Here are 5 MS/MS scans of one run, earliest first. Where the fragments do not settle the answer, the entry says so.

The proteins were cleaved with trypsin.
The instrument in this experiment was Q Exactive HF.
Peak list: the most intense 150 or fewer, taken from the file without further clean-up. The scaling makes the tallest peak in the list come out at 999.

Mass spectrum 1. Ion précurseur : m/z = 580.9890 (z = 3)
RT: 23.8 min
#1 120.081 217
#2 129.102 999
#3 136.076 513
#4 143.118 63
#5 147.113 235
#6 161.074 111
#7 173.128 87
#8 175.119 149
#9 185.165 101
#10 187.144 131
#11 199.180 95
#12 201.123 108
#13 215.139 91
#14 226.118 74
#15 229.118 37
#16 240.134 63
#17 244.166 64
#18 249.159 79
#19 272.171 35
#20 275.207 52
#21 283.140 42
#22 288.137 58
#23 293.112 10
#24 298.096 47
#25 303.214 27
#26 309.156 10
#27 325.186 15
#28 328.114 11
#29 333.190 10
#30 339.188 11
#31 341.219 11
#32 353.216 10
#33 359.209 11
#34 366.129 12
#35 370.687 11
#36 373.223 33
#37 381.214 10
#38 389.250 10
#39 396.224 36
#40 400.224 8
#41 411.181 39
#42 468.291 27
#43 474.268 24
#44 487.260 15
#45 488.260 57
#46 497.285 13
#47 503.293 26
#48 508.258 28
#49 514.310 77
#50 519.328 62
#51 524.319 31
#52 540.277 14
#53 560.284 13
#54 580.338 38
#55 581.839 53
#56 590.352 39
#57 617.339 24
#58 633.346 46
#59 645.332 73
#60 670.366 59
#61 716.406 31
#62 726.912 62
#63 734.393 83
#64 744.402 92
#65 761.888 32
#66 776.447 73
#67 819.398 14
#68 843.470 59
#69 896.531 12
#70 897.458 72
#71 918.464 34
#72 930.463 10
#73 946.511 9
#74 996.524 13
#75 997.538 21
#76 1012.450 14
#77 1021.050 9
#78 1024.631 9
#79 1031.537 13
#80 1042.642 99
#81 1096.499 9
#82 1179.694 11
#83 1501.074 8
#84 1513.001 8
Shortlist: unknown

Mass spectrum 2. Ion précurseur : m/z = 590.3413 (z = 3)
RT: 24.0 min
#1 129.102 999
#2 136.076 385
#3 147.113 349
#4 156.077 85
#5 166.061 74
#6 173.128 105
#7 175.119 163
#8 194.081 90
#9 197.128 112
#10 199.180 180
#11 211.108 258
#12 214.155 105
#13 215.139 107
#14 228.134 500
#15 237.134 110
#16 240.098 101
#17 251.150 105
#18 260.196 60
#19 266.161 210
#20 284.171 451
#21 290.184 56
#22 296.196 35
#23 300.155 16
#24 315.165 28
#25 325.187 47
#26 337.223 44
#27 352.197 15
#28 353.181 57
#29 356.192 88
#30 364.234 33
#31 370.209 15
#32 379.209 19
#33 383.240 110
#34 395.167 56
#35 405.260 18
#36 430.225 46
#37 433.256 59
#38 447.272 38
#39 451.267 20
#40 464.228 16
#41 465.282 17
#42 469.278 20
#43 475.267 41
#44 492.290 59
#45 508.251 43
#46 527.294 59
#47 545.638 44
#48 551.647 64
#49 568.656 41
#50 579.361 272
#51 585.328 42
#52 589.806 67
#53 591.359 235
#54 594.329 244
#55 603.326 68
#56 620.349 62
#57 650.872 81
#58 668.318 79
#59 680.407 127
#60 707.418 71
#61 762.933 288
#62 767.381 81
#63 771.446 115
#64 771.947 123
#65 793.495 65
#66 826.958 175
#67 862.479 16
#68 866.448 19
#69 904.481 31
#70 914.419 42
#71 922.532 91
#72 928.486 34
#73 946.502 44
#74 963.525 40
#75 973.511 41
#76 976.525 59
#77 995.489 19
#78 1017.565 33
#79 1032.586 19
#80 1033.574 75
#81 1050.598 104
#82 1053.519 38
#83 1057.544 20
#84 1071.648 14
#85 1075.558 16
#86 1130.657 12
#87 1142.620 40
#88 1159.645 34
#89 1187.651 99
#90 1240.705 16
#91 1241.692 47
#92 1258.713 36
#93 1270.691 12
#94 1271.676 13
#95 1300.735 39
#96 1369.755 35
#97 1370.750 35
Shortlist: no peptide assigned

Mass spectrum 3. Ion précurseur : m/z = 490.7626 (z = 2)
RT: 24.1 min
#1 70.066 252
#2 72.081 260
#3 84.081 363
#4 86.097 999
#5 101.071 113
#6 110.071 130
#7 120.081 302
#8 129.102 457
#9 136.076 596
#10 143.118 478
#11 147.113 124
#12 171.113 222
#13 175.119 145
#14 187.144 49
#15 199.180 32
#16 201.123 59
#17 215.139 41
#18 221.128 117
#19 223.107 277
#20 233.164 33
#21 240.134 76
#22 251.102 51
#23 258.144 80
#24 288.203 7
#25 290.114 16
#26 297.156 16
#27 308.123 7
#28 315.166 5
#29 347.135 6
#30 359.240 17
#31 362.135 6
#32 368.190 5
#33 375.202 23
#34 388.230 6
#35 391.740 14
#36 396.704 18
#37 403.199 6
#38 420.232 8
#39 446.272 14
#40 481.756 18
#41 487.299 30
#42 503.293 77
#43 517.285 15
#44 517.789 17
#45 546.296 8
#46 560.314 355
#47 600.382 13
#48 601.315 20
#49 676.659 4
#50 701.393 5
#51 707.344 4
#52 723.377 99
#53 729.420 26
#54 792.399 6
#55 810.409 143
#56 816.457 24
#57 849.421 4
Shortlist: none found

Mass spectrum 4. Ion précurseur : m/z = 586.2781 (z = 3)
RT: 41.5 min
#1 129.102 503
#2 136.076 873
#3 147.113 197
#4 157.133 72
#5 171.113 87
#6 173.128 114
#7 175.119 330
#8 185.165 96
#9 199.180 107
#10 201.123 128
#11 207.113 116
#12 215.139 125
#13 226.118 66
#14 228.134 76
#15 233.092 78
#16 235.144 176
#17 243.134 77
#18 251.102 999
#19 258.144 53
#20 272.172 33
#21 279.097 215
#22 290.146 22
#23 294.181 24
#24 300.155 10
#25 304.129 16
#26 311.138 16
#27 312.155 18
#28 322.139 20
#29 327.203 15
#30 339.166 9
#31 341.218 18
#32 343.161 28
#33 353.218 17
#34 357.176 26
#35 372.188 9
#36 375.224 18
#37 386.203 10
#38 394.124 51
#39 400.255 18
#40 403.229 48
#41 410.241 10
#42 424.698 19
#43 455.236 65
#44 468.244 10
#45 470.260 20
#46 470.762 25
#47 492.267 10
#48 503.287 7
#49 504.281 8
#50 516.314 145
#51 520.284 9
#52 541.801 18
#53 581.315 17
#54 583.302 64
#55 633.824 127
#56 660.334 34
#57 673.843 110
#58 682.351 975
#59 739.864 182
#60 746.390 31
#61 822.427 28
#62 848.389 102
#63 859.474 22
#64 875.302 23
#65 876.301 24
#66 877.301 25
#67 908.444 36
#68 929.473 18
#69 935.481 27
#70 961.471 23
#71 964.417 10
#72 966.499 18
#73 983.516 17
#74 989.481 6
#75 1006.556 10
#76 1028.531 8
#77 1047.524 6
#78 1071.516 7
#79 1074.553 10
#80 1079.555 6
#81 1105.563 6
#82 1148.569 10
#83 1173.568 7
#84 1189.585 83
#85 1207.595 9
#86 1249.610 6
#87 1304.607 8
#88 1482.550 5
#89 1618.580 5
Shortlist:
#1 DYDPTTRYNDLLDR | firm, 99%
Intensity explained: 59% | Bond coverage: 9 of 13 | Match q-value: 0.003 | Residues whose order the peaks leave open: D1-Y2, T6-R7, Y8-D10
Annotated peaks: 251.102 [a2], 682.351 [y11²⁺], 136.076 [immonium Y], 175.119 [y1], 279.097 [b2], 739.864 [y12²⁺], 516.314 [y4], 633.824 [y10²⁺], 673.843 [y11-NH3²⁺], 455.236 [y11³⁺], 583.302 [y9²⁺], 394.124 [b3], 403.229 [y3], 908.444 [y7], 343.161 [internal-NDL], 290.146 [y2], 1148.569 [y9-NH3], 300.155 [internal-PTT], 386.203 [y3-NH3], 1047.524 [y8-NH3], 1249.610 [y10-NH3]

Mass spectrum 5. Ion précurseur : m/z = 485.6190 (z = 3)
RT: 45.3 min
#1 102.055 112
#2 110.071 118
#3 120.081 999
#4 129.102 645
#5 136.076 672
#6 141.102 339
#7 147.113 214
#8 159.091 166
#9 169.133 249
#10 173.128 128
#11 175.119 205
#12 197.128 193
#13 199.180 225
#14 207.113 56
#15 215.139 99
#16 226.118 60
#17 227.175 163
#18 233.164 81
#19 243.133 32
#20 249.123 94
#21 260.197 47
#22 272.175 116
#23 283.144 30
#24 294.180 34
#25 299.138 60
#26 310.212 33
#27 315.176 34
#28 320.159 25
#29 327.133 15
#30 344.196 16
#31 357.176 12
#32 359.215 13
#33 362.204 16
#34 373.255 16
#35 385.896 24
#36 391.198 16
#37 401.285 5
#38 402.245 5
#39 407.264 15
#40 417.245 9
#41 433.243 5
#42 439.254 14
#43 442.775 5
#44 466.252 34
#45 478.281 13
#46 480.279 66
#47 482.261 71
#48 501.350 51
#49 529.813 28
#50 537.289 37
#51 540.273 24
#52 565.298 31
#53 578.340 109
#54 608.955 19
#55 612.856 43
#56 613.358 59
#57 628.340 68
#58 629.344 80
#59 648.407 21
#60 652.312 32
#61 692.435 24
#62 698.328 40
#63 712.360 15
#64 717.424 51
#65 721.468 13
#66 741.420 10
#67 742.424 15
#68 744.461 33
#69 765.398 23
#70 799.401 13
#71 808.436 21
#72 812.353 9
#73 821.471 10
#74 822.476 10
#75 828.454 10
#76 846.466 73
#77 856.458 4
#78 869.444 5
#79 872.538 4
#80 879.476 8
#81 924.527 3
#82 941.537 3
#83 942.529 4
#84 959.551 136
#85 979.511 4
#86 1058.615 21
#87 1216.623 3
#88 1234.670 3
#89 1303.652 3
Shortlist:
#1 IWPVLETDKVVR | firm, 98%
Intensity explained: 18% | Bond coverage: 8 of 11 | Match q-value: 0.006 | Source protein: 17beta-estradiol 17-dehydrogenase (HSD17B13, Q29RS1) | Residues whose order the peaks leave open: I1-W2, T7-D8
Annotated peaks: 175.119 [y1], 159.091 [immonium W], 959.551 [y8], 272.175 [a2], 102.055 [immonium E], 578.340 [y10²⁺], 846.466 [y7], 480.279 [y8²⁺], 501.350 [y4], 717.424 [y6], 529.813 [y9²⁺], 385.896 [y10³⁺], 1058.615 [y9], 373.255 [y3], 478.281 [b4-H2O], 359.215 [y6²⁺], 828.454 [y7-H2O], 942.529 [y8-NH3], 941.537 [y8-H2O]